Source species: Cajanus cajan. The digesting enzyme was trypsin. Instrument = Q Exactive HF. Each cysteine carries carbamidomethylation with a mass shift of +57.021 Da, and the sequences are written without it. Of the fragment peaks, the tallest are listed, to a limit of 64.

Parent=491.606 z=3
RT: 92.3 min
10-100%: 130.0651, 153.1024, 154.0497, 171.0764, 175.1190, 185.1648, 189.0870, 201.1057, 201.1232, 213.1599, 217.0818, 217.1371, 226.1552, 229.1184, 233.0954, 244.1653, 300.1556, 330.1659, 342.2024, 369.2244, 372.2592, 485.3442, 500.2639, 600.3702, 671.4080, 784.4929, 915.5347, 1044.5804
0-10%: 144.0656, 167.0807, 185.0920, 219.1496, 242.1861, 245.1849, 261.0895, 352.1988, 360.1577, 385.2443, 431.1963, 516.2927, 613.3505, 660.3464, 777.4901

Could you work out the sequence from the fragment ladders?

Precursor at m/z 491.606 and 3+, hence neutral mass 1471.796 Da.

For the y series, read from the C-terminus and start from water plus a proton (19.018):
y2 244.1653: +225.1475 = a gap that fits K + P (order open)
y3 372.2592: +128.0939 = K
y4 485.3442: +113.0850 = L/I
y5 600.3702: +115.0260 = D
y6 671.4080: +71.0378 = A
y7 784.4929: +113.0849 = L/I
y8 915.5347: +131.0418 = M
y9 1044.5804: +129.0457 = E
Delta mass, final y ion to intact peptide (MH+): 428.22 = a stretch that the mass alone does not identify

The b-ion series, read from the N-terminus, with a start of 1.007 (one proton):
b2 217.0818: +216.0745 = a gap that fits D + T, or E + S (order open)
b3 330.1659: +113.0841 = L/I

The complement of y 1044.5804 lies 99.06 from b 330.1659: V

From these steps alone: [gap 216.0745]LVEMLADLK[gap 225.1475]. I and L are not distinguished.

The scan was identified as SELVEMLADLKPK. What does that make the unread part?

- SE: calculated 216.075, observed 216.0745
- PK: calculated 225.148, observed 225.1475
Peptide mass: 1471.796 Da (calculated).

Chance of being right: 99%
Ion assignments:
244.1653  y2+
372.2592  y3+
485.3442  y4+
600.3702  y5+
671.4080  y6+
784.4929  y7+
915.5347  y8+
1044.5804  y9+
217.0818  b2+
330.1659  b3+
226.1552  y2-H2O+
189.0870  a2+
185.1648  int. LV-CO
201.1232  int. VE-CO
213.1599  int. LV
229.1184  int. VE
233.0954  int. EM-CO
242.1861  int. LK
261.0895  int. EM
300.1556  int. LAD
342.2024  int. ELV
360.1577  int. VEM
431.1963  int. MLAD